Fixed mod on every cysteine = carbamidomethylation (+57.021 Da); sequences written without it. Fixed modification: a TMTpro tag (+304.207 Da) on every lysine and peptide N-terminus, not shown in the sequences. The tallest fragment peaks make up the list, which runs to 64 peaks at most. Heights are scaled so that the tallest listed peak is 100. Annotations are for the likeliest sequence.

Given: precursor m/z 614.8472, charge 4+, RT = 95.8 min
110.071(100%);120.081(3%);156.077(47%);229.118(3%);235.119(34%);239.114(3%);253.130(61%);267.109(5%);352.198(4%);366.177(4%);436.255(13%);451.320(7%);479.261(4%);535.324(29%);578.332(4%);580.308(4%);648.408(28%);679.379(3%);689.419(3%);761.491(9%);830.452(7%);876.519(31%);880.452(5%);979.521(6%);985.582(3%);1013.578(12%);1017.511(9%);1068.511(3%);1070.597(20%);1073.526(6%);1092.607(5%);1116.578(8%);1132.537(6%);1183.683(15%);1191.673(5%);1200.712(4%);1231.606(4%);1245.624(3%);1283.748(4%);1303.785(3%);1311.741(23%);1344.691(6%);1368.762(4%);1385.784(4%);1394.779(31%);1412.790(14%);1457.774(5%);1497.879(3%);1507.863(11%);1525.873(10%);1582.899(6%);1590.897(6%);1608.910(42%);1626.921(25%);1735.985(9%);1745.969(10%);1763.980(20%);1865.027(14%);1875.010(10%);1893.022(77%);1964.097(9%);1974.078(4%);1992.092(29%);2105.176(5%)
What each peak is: 156.077 (y1); 253.130 (y2); 352.198 (y3); 830.452 (y7); 436.255 (b1); 535.324 (b2); 648.408 (b3); 761.491 (b4); 876.519 (b5); 1013.578 (b6); 1070.597 (b7); 1183.683 (b8); 1311.741 (b9); 1412.790 (b10); 1525.873 (b11); 1626.921 (b12); 1763.980 (b13); 1893.022 (b14); 1992.092 (b15); 2105.176 (b16); 235.119 (y2-H2O); 1368.762 (y12-H2O); 1394.779 (b10-H2O); 1507.863 (b11-H2O); 1608.910 (b12-H2O); 1745.969 (b13-H2O); 1875.010 (b14-H2O); 1974.078 (b15-H2O); 985.582 (a6); 1283.748 (a9); 1497.879 (a11); 1735.985 (a13); 1865.027 (a14); 1964.097 (a15); 229.118 (internal ID); 239.114 (internal TH); 267.109 (internal HE); 366.177 (internal IDH); 479.261 (internal IIDH); 110.071 (immonium H)
Interpretation: MVIIDHGLQTLTHEVIVPH (firm)
Mods: only the fixed ones | Chemical formula: C105[13C]7H183N27[15N]2O30S | Mass error: +0.6 ppm | Intensity explained: 87% | Bond coverage: 18 of 18 | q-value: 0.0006 | Measured neutral mass: 2455.360 Da | Termini: one end was not made by the enzyme

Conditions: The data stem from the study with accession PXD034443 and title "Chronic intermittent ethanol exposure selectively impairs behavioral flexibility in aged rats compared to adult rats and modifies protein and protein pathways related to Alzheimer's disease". Sampled organism(s): Rattus norvegicus. Experimental condition: material: hippocampus; time: young adult (8 weeks old at start); tmt mix: ethanol gavage and water gavage rats; fraction: 7. Proteolysis was carried out with trypsin. MS/MS acquired on Q Exactive HF.